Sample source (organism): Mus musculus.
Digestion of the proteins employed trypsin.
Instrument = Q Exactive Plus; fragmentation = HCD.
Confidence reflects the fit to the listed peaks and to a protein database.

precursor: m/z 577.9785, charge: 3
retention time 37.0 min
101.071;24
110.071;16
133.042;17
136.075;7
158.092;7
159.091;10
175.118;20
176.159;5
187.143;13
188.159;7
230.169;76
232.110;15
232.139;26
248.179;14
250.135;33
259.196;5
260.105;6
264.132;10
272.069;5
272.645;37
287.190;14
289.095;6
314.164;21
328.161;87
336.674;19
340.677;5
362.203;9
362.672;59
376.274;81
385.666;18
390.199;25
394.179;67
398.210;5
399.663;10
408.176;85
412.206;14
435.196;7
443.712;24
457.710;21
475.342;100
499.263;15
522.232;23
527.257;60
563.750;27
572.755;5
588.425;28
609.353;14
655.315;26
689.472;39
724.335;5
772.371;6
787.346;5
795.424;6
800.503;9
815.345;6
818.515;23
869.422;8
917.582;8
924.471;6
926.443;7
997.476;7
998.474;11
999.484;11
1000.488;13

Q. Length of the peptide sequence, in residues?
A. 10 residues long.

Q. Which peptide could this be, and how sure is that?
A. (+229.16)-C(+57.02)HQC(+57.02)VETIVK(+229.16) (99%)

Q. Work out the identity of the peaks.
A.
101.071 → Q immonium
110.071 → H immonium
133.042 → C(cam) immonium
230.169 → intact tag
232.110 → int C(+57.02)V-CO
260.105 → int C(+57.02)V
264.132 → b2^2
289.095 → int QC(+57.02)
328.161 → b3^2
362.203 → a1
376.274 → y1
390.199 → b1
399.663 → b4-NH3^2
408.176 → b4^2
457.710 → b5^2
475.342 → y2
499.263 → a2
522.232 → b6^2
527.257 → b2
563.750 → b7-H2O^2
572.755 → b7^2
588.425 → y3
655.315 → b3
689.472 → y4
787.346 → a4
800.503 → y5-H2O
815.345 → b4
818.515 → y5
917.582 → y6

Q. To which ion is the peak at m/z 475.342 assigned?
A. The peak at m/z 475.342 is y2: the last 2 residues (VK), charge 1+.

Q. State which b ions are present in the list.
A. b1, b2, b3, b4, b5, b6 and b7.